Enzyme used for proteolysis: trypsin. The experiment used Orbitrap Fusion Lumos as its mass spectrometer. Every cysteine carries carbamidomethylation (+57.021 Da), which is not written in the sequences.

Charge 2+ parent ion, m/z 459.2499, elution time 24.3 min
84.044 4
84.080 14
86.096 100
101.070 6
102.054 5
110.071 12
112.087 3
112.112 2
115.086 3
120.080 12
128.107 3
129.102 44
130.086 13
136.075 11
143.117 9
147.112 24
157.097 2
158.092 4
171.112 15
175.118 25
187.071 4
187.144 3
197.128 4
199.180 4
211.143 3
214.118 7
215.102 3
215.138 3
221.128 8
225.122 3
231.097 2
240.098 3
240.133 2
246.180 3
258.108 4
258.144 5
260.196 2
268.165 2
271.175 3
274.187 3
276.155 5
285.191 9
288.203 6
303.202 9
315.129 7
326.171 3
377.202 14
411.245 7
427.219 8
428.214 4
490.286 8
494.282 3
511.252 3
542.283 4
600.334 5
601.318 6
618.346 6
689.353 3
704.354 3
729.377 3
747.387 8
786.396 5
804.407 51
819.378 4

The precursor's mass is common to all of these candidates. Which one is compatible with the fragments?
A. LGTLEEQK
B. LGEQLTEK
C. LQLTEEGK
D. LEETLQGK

Chosen: B (LGEQLTEK).

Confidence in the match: 0.99
Assigned peaks:
m/z 86.096: imm(L/I)
m/z 804.407: y7
m/z 129.102: y1-H2O
m/z 147.112: y1
m/z 171.112: b2
m/z 377.202: y3
m/z 84.080: imm(K-NH3)
m/z 130.086: y1-NH3
m/z 143.117: a2
m/z 747.387: y6
m/z 490.286: y4
m/z 315.129: int. GEQ
m/z 618.346: y5
m/z 101.070: imm(Q)
m/z 601.318: y5-NH3
m/z 786.396: y7-H2O
m/z 276.155: y2
m/z 102.054: imm(E)
m/z 600.334: y5-H2O
m/z 258.144: y2-H2O
m/z 187.071: int. GE
m/z 197.128: int. LT-H2O
m/z 84.044: imm(E-H2O)
m/z 428.214: b4
m/z 258.108: int. EQ
m/z 215.138: int. LT
m/z 729.377: y6-H2O
m/z 187.144: int. LT-CO
m/z 240.098: int. EQ-H2O
m/z 231.097: int. TE